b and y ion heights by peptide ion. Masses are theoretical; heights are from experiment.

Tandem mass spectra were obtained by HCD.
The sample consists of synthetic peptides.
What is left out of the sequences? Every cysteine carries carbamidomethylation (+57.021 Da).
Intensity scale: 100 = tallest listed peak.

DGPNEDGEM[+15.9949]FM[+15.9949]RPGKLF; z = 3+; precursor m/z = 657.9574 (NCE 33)
166.086, 100.0 y1;
173.056, 29.0 b2;
270.108, 23.0 b3;
279.170, 76.0 y2;
281.173, 2.0 y5^2;
359.224, 6.0 y6^2;
384.151, 13.0 b4;
407.265, 10.0 y3;
432.742, 4.0 y7^2;
464.287, 5.0 y4;
506.276, 18.0 y8^2;
513.194, 24.0 b5;
561.340, 50.0 y5;
579.794, 31.0 y9^2;
628.221, 3.0 b6;
644.315, 10.0 y10^2;
672.826, 69.0 y11^2;
717.441, 34.0 y6;
730.339, 65.0 y12^2;
794.860, 35.0 y13^2;
851.882, 32.0 y14^2;
864.476, 17.0 y7;
900.408, 6.0 y15^2;
1011.544, 16.0 y8;
1158.580, 5.0 y9

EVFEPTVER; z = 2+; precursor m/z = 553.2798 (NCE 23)
175.119, 1.0 y1;
229.118, 17.0 b2;
301.169, 13.0 y5^2;
304.162, 4.0 y2;
365.690, 2.0 y6^2;
376.187, 6.0 b3;
403.230, 2.0 y3;
439.224, 10.0 y7^2;
504.278, 3.0 y4;
505.229, 7.0 b4;
601.330, 100.0 y5;
730.373, 15.0 y6;
877.441, 37.0 y7

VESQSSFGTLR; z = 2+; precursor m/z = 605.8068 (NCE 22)
175.119, 5.1 y1;
229.118, 87.4 b2;
288.203, 5.1 y2;
316.150, 11.4 b3;
389.251, 3.8 y3;
444.209, 8.9 b4;
446.272, 21.5 y4;
448.235, 3.8 y8^2;
491.751, 48.1 y9^2;
531.241, 7.6 b5;
556.273, 11.4 y10^2;
593.341, 19.0 y5;
618.273, 2.5 b6;
680.373, 26.6 y6;
765.341, 2.5 b7;
767.405, 54.4 y7;
895.463, 15.2 y8;
982.495, 100.0 y9;
1111.538, 7.6 y10

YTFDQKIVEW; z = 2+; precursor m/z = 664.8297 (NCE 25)
205.097, 100.0 y1;
265.118, 75.5 b2;
334.140, 38.9 y2;
412.187, 1.1 b3;
433.208, 10.0 y3;
448.729, 2.2 b7^2;
498.263, 4.4 b8^2;
527.214, 11.1 b4;
532.774, 16.7 y8^2;
546.292, 3.3 y4;
562.785, 12.2 b9^2;
583.298, 5.6 y9^2;
655.272, 11.1 b5;
674.387, 14.4 y5;
783.367, 14.4 b6;
802.446, 21.1 y6;
896.451, 43.3 b7;
917.473, 37.8 y7;
995.520, 80.0 b8;
1064.541, 88.9 y8;
1124.562, 76.7 b9;
1165.589, 17.8 y9

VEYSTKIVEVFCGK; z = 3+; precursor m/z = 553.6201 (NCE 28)
147.113, 2.0 y1;
204.134, 4.0 y2;
229.118, 36.0 b2;
364.165, 8.0 y3;
511.233, 12.0 y4;
540.299, 4.0 y9^2;
590.823, 7.0 y10^2;
610.302, 10.0 y5;
634.339, 17.0 y11^2;
708.356, 21.0 b6;
715.871, 100.0 y12^2;
739.344, 18.0 y6;
780.392, 32.0 y13^2;
821.440, 9.0 b7;
838.413, 17.0 y7;
920.509, 4.0 b8;
951.497, 13.0 y8;
1049.551, 3.0 b9;
1180.639, 1.0 y10

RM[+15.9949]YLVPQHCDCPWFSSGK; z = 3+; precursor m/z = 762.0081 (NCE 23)
147.113, 12.0 y1;
204.134, 16.0 y2;
291.166, 19.0 y3;
378.198, 34.0 y4;
521.269, 47.0 b8^2;
525.267, 21.0 y5;
580.291, 11.0 b4;
601.284, 30.0 b9^2;
622.247, 7.0 y10^2;
658.797, 34.0 b10^2;
679.360, 100.0 b5;
690.777, 59.0 y11^2;
738.813, 42.0 b11^2;
803.332, 83.0 y13^2;
808.399, 27.0 y7;
880.379, 32.0 b13^2;
904.471, 53.0 b7;
953.913, 18.0 b14^2;
968.429, 26.0 y8;
997.429, 7.0 b15^2;
1040.945, 12.0 b16^2;
1083.456, 23.0 y9;
1243.487, 49.0 y10;
1380.546, 19.0 y11

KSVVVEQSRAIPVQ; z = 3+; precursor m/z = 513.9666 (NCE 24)
147.076, 66.0 y1;
246.145, 2.0 y2;
343.198, 12.0 y3;
414.271, 1.0 b4;
513.340, 1.0 b5;
514.280, 12.0 y9^2;
542.809, 11.0 b10^2;
599.351, 69.0 b11^2;
647.878, 20.0 b12^2;
683.420, 12.0 y6;
697.412, 100.0 b13^2;
1197.695, 2.0 b11

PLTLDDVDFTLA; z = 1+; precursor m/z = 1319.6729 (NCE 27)
211.144, 18.0 b2;
312.192, 39.0 b3;
425.276, 14.0 b4;
540.303, 74.0 b5;
655.330, 100.0 b6;
754.398, 43.0 b7;
869.425, 95.0 b8;
1016.494, 37.0 b9;
1117.541, 29.0 b10;
1230.625, 13.0 b11

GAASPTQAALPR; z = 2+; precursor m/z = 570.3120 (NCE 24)
129.066, 6.0 b2;
175.119, 4.0 y1;
200.103, 16.0 b3;
272.172, 24.0 y2;
287.135, 39.0 b4;
378.722, 1.0 y7^2;
384.188, 1.0 b5;
385.256, 10.0 y3;
427.248, 85.0 y8^2;
456.293, 8.0 y4;
470.764, 40.0 y9^2;
485.235, 3.0 b6;
506.283, 8.0 y10^2;
527.330, 12.0 y5;
613.294, 2.0 b7;
655.389, 8.0 y6;
684.331, 2.0 b8;
755.368, 4.0 b9;
756.436, 9.0 y7;
853.489, 100.0 y8;
868.452, 9.0 b10;
940.521, 14.0 y9;
1011.558, 3.0 y10